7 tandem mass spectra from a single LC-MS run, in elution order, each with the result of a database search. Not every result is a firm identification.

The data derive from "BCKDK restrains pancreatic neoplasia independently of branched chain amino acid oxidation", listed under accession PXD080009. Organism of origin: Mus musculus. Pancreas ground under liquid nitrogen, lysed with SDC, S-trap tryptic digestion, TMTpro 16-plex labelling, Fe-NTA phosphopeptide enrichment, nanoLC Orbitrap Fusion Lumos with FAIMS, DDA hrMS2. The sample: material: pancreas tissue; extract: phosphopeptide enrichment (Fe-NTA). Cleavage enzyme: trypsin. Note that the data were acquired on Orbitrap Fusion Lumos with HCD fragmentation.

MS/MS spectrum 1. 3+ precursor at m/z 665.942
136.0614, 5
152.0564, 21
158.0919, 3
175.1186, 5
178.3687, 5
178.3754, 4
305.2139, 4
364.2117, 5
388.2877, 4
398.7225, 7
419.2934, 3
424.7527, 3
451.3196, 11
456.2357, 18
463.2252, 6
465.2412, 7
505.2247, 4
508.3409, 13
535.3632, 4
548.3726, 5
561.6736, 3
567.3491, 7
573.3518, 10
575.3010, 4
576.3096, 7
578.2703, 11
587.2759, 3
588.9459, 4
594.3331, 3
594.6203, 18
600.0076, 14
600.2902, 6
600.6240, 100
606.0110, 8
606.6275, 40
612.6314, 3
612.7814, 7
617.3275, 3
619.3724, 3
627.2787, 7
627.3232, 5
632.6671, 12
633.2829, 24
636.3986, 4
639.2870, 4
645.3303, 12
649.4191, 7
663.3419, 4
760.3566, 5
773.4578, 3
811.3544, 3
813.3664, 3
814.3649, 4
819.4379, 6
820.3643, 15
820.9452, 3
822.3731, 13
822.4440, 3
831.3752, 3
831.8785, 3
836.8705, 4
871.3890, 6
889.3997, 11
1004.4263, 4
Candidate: [TMTpro]-RHES[Phospho]DEDS[Phospho]LGSSGR
Confidence in the match: confident
Other contenders: none
PTMs: a TMTpro tag on the N-terminus, phosphorylation on S4 and phosphorylation on S8
Chemical formula: C66[13C]7H121N23[15N]2O36P2
Monoisotopic mass: 1994.8057 Da
Source protein: Eukaryotic elongation factor 2 kinase (Eef2k, O08796)
Organism: Mus musculus
Order not shown by the fragments: R1-E3, S4-D5, E6-S8, G10-G13
Peak labels: y(1) = 175.1186, y(5) = 463.2252, y(6) = 576.3096, b(3)++ = 364.2117, b(5)++ = 505.2247, y(1)-NH3 = 158.0919, y(7)-H3PO4 = 645.3303, y(8)-H3PO4 = 760.3566, y(9)-H3PO4 = 889.3997, y(10)-H3PO4 = 1004.4263, b(4)-H3PO4++ = 398.7225, b(5)-H3PO4++ = 456.2357, b(7)-H3PO4++ = 578.2703, p-H3PO4+++ = 633.2829, whole tag = 305.2139

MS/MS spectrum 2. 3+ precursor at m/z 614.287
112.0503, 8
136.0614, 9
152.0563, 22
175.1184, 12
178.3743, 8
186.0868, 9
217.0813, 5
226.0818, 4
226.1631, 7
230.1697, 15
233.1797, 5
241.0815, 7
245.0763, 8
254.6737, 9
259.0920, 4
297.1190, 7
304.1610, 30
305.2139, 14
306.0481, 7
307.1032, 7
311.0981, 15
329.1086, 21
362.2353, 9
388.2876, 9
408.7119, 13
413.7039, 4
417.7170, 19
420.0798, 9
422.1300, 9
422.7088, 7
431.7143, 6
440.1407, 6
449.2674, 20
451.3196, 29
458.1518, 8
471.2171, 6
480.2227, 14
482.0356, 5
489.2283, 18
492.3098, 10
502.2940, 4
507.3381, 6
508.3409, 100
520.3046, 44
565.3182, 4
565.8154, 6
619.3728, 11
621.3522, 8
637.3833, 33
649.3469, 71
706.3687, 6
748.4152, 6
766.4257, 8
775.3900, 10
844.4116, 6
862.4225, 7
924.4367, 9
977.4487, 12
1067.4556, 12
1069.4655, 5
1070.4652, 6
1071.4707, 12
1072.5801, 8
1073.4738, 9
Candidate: [TMTpro]-GSAEGS[Phospho]SDEEGK[TMTpro]
Confidence in the match: likely
Other contenders: [TMTpro]-GSAEGSS[Phospho]DEEGK[TMTpro] (unlikely)
Source protein: Hepatoma-derived growth factor (Hdgf, P51859)
Organism: Mus musculus
Peak labels under the best match: y(1) = 451.3196, y(1)++ = 226.1631, y(2) = 508.3409, y(2)++ = 254.6737, y(3) = 637.3833, y(4) = 766.4257, b(1) = 362.2353, b(2) = 449.2674, b(3) = 520.3046, b(4) = 649.3469, b(5) = 706.3687, y(3)-H2O = 619.3728, y(4)-H2O = 748.4152, b(3)-H2O = 502.2940, b(6)-H3PO4 = 775.3900, b(7)-H3PO4 = 862.4225, b(8)-H3PO4 = 977.4487, a(3) = 492.3098, a(4) = 621.3522, int(DE-CO) = 217.0813, int(EE-H2O) = 241.0815, int(DE) = 245.0763, int(EE) = 259.0920, whole tag = 305.2139

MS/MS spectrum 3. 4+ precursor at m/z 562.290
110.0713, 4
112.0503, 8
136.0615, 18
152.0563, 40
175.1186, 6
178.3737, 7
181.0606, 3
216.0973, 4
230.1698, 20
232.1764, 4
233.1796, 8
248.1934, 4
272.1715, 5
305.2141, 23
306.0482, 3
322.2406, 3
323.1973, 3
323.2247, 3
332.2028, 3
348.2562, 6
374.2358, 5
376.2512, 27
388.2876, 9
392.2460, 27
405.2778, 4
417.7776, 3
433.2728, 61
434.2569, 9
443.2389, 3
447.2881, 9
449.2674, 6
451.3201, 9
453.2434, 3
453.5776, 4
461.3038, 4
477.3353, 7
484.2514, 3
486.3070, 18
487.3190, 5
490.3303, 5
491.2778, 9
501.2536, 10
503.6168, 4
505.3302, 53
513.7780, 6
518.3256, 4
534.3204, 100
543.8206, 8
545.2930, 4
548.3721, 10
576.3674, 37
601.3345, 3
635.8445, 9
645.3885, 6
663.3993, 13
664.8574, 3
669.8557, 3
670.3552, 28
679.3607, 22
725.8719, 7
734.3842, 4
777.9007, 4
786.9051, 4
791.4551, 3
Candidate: [TMTpro]-SLASQSS[Phospho]DDHLNK[TMTpro]R
Confidence in the match: probable
Other contenders: [TMTpro]-SLASQS[Phospho]SDDHLNK[TMTpro]R (unlikely)
PTMs: a TMTpro tag on the N-terminus, phosphorylation on S7 and a TMTpro tag on K13
Chemical formula: C78[13C]14H155N24[15N]4O34P
Monoisotopic mass: 2245.1349 Da
Order not shown by the fragments: S6-S7, L11-K13
Peak labels under the best match: y(1) = 175.1186, y(4)++ = 417.7776, y(5)++ = 486.3070, y(6)++ = 543.8206, y(7)++ = 601.3345, b(1) = 392.2460, b(2) = 505.3302, b(3) = 576.3674, b(4) = 663.3993, b(5) = 791.4551, y(8)-H3PO4++ = 635.8445, y(9)-H3PO4++ = 679.3607, y(11)-H3PO4++ = 786.9051, b(2)-H2O = 487.3190, b(4)-H2O = 645.3885, a(2) = 477.3353, a(3) = 548.3721, imm H = 110.0713, whole tag = 305.2141

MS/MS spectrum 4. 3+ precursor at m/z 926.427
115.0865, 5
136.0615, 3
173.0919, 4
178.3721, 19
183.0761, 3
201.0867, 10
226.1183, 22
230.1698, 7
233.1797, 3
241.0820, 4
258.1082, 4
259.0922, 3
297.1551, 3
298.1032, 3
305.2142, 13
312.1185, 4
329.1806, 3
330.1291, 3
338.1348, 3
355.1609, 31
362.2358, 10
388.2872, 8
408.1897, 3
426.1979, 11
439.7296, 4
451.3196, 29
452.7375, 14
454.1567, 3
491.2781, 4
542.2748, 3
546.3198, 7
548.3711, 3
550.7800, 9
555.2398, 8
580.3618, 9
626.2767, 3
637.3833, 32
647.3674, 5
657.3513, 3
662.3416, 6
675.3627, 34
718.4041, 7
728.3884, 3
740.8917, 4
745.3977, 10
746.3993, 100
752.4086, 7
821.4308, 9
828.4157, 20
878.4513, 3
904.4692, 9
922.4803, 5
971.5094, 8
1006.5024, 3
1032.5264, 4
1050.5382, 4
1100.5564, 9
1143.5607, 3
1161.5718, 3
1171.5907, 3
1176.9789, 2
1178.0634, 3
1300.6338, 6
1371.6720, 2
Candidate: [TMTpro]-GPSEAPQEAEAEEGATS[Phospho]DGEK[TMTpro]
Confidence in the match: probable
Other contenders: [TMTpro]-GPSEAPQEAEAEEGAT[Phospho]SDGEK[TMTpro] (unlikely)
PTMs: a TMTpro tag on the N-terminus, phosphorylation on S17 and a TMTpro tag on K21
Chemical formula: C99[13C]14H180N25[15N]4O49P
Monoisotopic mass: 2776.2573 Da
Source protein: A-kinase anchor protein 12 (Akap12, Q9WTQ5)
Organism: Mus musculus
Order not shown by the fragments: P2-S3, P6-Q7, E12-S17
Peak labels under the best match: y(1) = 451.3196, y(2) = 580.3618, y(3) = 637.3833, y(4) = 752.4086, b(1) = 362.2358, b(3) = 546.3198, b(4) = 675.3627, b(5) = 746.3993, b(7) = 971.5094, b(8) = 1100.5564, b(9) = 1171.5907, b(10) = 1300.6338, b(11) = 1371.6720, y(5)-H3PO4 = 821.4308, y(6)-H3PO4 = 922.4803, y(8)-H3PO4 = 1050.5382, b(4)-H2O = 657.3513, b(5)-H2O = 728.3884, a(4) = 647.3674, a(5) = 718.4041, int(AT) = 173.0919, int(EA-H2O) = 183.0761, int(EA) = 201.0867, int(PQ) = 226.1183, int(EE-H2O) = 241.0820, int(QE) = 258.1082, int(EE) = 259.0922, int(APQ) = 297.1551, int(EAE-H2O) = 312.1185, int(EAE) = 330.1291, int(PQE) = 355.1609, int(EAPQ) = 426.1979, int(PQEAE) = 555.2398, int(PQEAEA) = 626.2767, whole tag = 305.2142

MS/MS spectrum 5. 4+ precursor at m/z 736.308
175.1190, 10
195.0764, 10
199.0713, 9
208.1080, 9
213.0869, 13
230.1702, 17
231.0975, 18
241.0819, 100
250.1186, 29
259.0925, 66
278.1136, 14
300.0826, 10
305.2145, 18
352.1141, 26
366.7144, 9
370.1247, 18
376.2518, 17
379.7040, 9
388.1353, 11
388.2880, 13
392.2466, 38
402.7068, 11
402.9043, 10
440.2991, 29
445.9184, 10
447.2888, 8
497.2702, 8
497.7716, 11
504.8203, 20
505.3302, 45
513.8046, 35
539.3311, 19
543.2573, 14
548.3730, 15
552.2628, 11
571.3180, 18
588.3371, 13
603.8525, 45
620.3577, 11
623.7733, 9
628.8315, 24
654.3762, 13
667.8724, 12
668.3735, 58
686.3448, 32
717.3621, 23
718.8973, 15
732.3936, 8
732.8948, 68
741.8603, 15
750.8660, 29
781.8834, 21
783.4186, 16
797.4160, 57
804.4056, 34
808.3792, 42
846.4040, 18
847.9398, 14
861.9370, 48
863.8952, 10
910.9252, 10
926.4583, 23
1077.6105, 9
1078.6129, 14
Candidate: [TMTpro]-SLDS[Phospho]DES[Phospho]EDEDDDYQQK[TMTpro]R
Confidence in the match: confident
Other contenders: none
PTMs: a TMTpro tag on the N-terminus, phosphorylation on S4, phosphorylation on S7 and a TMTpro tag on K17
Chemical formula: C101[13C]14H180N26[15N]4O55P2
Monoisotopic mass: 2941.2037 Da
Source protein: 28 kDa heat- and acid-stable phosphoprotein (Pdap1, Q3UHX2)
Organism: Mus musculus
Order not shown by the fragments: S4-E8, Y14-K17
Peak labels: y(1) = 175.1190, y(5)++ = 513.8046, y(6)++ = 571.3180, y(7)++ = 628.8315, y(8)++ = 686.3448, y(9)++ = 750.8660, y(10)++ = 808.3792, b(1) = 392.2466, b(2) = 505.3302, b(3) = 620.3577, y(9)-H2O++ = 741.8603, y(11)-H2O++ = 863.8952, b(5)-H3PO4 = 804.4056, whole tag = 305.2145

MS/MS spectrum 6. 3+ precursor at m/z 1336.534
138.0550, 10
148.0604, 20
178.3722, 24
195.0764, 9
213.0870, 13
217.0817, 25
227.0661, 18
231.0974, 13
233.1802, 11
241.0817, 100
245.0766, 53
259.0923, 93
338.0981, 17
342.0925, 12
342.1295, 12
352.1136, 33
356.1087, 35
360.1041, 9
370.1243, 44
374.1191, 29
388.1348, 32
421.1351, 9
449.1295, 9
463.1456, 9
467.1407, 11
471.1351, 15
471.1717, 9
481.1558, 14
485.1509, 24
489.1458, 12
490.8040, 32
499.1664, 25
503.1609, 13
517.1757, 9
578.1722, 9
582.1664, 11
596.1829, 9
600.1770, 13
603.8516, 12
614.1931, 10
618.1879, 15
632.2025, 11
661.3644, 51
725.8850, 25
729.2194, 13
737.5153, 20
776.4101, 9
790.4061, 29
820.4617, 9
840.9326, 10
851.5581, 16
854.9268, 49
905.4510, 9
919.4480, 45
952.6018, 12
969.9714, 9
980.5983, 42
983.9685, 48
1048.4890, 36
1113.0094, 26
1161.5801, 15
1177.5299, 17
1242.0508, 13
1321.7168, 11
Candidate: [TMTpro]-K[TMTpro]NEPEDEEEEEEEEEEEDDEEEEEDEE
Confidence in the match: confident
Other contenders: none
PTMs: a TMTpro tag on the N-terminus and a TMTpro tag on K1
Chemical formula: C147[13C]14H237N31[15N]4O83
Monoisotopic mass: 4006.5751 Da
Source protein: High mobility group protein B2 (Hmgb2, P30681)
Organism: Mus musculus
Order not shown by the fragments: P4-E5, E16-E26
Peak labels: y(1) = 148.0604, b(1) = 737.5153, b(2) = 851.5581, b(3) = 980.5983, b(3)++ = 490.8040, b(5)++ = 603.8516, b(6) = 1321.7168, b(6)++ = 661.3644, b(7)++ = 725.8850, b(8)++ = 790.4061, b(9)++ = 854.9268, b(10)++ = 919.4480, b(11)++ = 983.9685, b(12)++ = 1048.4890, b(13)++ = 1113.0094, b(14)++ = 1177.5299, b(15)++ = 1242.0508, y(2)-H2O = 259.0923, y(3)-H2O = 374.1191, y(4)-H2O = 503.1609, y(5)-H2O = 632.2025, a(3) = 952.6018, int(ED-CO) = 217.0817, int(ED-H2O) = 227.0661, int(ED) = 245.0766, int(EDD-H2O) = 342.0925, int(PED) = 342.1295, int(EDD) = 360.1041, int(EEE-H2O) = 370.1243, int(EEE) = 388.1348, int(EPED) = 471.1717, int(EEDD) = 489.1458, int(EEEE) = 517.1757

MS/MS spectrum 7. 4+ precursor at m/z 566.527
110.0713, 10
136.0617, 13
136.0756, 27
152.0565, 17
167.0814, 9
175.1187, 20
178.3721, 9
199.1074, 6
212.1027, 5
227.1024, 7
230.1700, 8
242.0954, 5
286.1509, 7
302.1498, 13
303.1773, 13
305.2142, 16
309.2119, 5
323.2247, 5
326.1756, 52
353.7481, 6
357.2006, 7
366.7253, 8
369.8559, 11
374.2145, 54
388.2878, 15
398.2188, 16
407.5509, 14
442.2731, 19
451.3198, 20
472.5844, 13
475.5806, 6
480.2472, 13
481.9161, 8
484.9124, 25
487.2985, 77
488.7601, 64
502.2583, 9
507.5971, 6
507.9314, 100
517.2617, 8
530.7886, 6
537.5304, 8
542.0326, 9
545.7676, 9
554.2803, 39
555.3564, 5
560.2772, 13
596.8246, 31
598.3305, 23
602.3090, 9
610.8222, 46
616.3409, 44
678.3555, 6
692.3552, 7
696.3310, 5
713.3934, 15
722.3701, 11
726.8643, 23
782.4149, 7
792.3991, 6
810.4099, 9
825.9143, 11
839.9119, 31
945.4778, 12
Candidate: [TMTpro]-RRDEDMLYS[Phospho]PELAQR
Confidence in the match: confident
Other contenders: none
PTMs: a TMTpro tag on the N-terminus and phosphorylation on S9
Chemical formula: C86[13C]7H153N26[15N]2O33PS
Monoisotopic mass: 2262.0789 Da
Source protein: WW domain-binding protein 11 (Wbp11, Q923D5)
Organism: Mus musculus
Order not shown by the fragments: R1-R2, E4-D5
Peak labels: y(1) = 175.1187, y(2) = 303.1773, y(3) = 374.2145, y(4) = 487.2985, y(5) = 616.3409, y(6) = 713.3934, y(6)++ = 357.2006, b(2)++ = 309.2119, b(3)++ = 366.7253, b(5)++ = 488.7601, b(5)+++ = 326.1756, b(6)++ = 554.2803, b(6)+++ = 369.8559, b(7)++ = 610.8222, b(7)+++ = 407.5509, b(8)++ = 692.3552, y(2)-NH3 = 286.1509, y(5)-H2O = 598.3305, y(7)-H3PO4 = 782.4149, y(8)-H3PO4 = 945.4778, b(5)-NH3++ = 480.2472, b(6)-NH3++ = 545.7676, b(7)-NH3++ = 602.3090, b(9)-H3PO4++ = 726.8643, b(11)-H3PO4++ = 839.9119, p-H3PO4++++ = 542.0326, int(PE-CO) = 199.1074, int(PE) = 227.1024, imm Y = 136.0756, whole tag = 305.2142